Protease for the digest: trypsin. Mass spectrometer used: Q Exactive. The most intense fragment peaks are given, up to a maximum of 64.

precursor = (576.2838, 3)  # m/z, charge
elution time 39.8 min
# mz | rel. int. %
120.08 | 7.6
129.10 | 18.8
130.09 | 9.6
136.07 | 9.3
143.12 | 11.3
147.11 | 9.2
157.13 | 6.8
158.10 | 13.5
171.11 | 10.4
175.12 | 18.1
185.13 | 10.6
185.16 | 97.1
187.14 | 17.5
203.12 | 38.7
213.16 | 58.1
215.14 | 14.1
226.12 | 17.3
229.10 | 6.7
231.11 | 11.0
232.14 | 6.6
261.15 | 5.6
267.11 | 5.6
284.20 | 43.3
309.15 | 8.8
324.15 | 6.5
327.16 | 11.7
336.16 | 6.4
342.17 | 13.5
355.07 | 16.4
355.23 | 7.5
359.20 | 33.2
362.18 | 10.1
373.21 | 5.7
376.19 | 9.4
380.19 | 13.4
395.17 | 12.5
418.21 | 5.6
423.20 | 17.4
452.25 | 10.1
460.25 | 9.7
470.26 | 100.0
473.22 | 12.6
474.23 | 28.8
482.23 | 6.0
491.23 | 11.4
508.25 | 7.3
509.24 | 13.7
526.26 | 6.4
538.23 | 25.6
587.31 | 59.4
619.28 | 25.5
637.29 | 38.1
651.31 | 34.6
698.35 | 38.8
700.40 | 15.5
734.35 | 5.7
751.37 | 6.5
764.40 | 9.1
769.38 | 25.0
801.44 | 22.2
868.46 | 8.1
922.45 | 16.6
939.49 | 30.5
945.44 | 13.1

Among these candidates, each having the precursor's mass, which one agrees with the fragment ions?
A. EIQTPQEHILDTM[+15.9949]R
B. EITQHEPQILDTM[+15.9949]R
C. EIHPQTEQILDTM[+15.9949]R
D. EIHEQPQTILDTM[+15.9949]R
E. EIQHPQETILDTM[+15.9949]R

Candidate D, EIHEQPQTILDTM[+15.9949]R. b and y ions matched: 6 for A, 6 for B, 7 for C, 10 for D and 7 for E.

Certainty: 99%
Assignments: y1 at 175.12, a2 at 215.14, y3-CH4SO at 359.20, b3-H2O at 362.18, b3 at 380.19, int(HEQ) at 395.17, y3 at 423.20, b8-H2O 2+ at 473.22, y4-CH4SO at 474.23, b8 2+ at 482.23, b4-H2O at 491.23, int(IHEQ) at 508.25, b4 at 509.24, y4 at 538.23, y5-CH4SO at 587.31, b5-H2O at 619.28, b5 at 637.29, y5 at 651.31, y6-CH4SO at 700.40, b6 at 734.35, y6 at 764.40, y7-CH4SO at 801.44, b8-H2O at 945.44
Apparently also in the isolation window: VIAVAPMPPEK, 2+, precursor 576.33. Ions: y1 at 147.11, b2 at 213.16, b3 at 284.20, y3 at 373.21, y4 at 470.26, y6 at 698.35, y7 at 769.38, y8 at 868.46, y9 at 939.49